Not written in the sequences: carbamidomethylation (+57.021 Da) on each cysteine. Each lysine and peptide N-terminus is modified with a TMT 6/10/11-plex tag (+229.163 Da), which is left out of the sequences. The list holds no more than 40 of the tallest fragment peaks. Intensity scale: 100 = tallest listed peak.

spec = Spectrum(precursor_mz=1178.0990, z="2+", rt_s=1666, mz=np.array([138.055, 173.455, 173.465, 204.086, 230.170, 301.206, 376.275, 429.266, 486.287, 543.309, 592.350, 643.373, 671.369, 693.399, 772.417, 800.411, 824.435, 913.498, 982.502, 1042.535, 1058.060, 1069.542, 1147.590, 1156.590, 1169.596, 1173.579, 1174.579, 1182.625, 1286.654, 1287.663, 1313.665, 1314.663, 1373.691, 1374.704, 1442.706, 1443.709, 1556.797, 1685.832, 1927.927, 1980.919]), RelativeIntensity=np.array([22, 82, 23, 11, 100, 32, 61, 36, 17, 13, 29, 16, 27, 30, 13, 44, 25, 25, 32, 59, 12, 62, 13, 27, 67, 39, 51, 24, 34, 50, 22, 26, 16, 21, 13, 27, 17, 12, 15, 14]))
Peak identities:
m/z 230.17: intact tag
m/z 301.21: b1
m/z 376.28: y1
m/z 429.27: b2
m/z 486.29: b3
m/z 543.31: b4
m/z 592.35: y3
m/z 643.37: a5
m/z 671.37: b5
m/z 693.40: y4
m/z 772.42: a6
m/z 800.41: b6
m/z 824.44: y5
m/z 913.50: b7
m/z 982.50: y7
m/z 1042.54: b8
m/z 1069.54: y8
m/z 1169.60: prec-NH3²⁺
m/z 1173.58: b9
m/z 1174.58: b9 isotope
m/z 1182.63: y9
m/z 1286.65: b10
m/z 1287.66: b10 isotope
m/z 1313.67: y10
m/z 1314.66: y10 isotope
m/z 1373.69: b11
m/z 1374.70: b11 isotope
m/z 1442.71: y11
Potential peptides:
1. AQGGQELEMISGTMTSEK: 99%
Modifications: only the fixed ones
Formula: C92[13C]8H169N23[15N]2O35S2
Precursor error: -1.2 ppm
Matched intensity: 78%
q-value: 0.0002
Protein match: Golgi-associated RAB2 interactor protein 3 (GARIN3, Q8TC56)
Location: 577-594
Species: Homo sapiens

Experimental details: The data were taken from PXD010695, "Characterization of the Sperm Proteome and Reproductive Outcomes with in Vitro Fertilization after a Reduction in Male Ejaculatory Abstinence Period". Species of origin: Homo sapiens. Conditions of this sample: material: sperm from semen; clinical group: normal. The enzyme used for digestion was trypsin. Instrument = Orbitrap Fusion; fragmentation = HCD.